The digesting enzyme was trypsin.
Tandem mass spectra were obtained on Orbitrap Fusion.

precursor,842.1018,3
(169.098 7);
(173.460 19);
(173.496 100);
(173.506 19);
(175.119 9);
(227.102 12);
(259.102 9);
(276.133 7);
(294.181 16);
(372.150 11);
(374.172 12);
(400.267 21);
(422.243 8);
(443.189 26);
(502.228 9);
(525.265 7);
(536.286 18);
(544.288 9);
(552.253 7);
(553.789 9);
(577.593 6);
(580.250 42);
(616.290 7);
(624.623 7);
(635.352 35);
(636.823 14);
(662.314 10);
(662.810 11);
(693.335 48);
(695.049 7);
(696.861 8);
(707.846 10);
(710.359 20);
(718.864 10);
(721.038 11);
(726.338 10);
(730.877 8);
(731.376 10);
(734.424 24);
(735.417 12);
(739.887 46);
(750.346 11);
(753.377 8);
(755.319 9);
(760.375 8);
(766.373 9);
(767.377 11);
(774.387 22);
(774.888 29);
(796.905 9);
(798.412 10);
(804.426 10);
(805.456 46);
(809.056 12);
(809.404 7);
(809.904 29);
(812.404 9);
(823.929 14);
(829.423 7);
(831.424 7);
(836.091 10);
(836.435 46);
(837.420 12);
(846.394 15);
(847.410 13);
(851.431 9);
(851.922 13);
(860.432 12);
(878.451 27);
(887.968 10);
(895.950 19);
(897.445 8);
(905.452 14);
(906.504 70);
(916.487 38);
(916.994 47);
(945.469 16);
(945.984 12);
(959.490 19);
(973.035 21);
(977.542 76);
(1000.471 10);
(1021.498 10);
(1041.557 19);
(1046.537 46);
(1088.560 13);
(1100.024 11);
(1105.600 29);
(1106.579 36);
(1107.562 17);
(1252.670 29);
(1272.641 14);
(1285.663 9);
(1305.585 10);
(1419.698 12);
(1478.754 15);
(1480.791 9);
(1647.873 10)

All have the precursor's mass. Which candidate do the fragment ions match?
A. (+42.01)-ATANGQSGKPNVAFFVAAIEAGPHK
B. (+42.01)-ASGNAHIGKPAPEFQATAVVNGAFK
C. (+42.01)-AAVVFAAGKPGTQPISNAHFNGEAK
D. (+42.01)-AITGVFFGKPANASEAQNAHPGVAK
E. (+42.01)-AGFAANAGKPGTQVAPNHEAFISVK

(+42.01)-ASGNAHIGKPAPEFQATAVVNGAFK (B). Ion matches (b and y): 2 for A, 33 for B, 0 for C, 0 for D and 0 for E.

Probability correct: 0.99
Peak annotations:
y_2 294.181
y_4 422.243
y_5 536.286
y_6 635.352
y_7 734.424
y_8 805.456
y_9 906.504
y_10 977.542
y_11 1105.600
y_12 1252.670
y_14 1478.754
y_14^2 739.887
y_16^2 823.929
y_17^2 887.968
y_18^2 916.487
y_19^2 973.035
y_20^2 1041.557
y_24^3 804.426
b_4 372.150
b_5 443.189
b_6 580.250
b_7 693.335
b_8 750.346
b_9 878.451
b_11 1046.537
b_13 1272.641
b_13^2 636.823
b_14 1419.698
b_14^2 710.359
b_15^2 774.387
b_16^2 809.904
b_17^2 860.432
b_18^2 895.950
b_19^2 945.469
y_11-17 1088.560
y_11-18^2 544.288
y_14-18^2 730.877
y_14-17^2 731.376
b_17-18^2 851.431
b_17-17^2 851.922
b_23-17^2 1107.562
a_6 552.253
p-18^3 836.091
p-17^3 836.435
internal-PA 169.098
internal-PE 227.102
internal-SGN 259.102
internal-FQ 276.133
internal-PEF 374.172
internal-PEFQ 502.228
b_15^2 isotope 774.888
y_18^2 isotope 916.994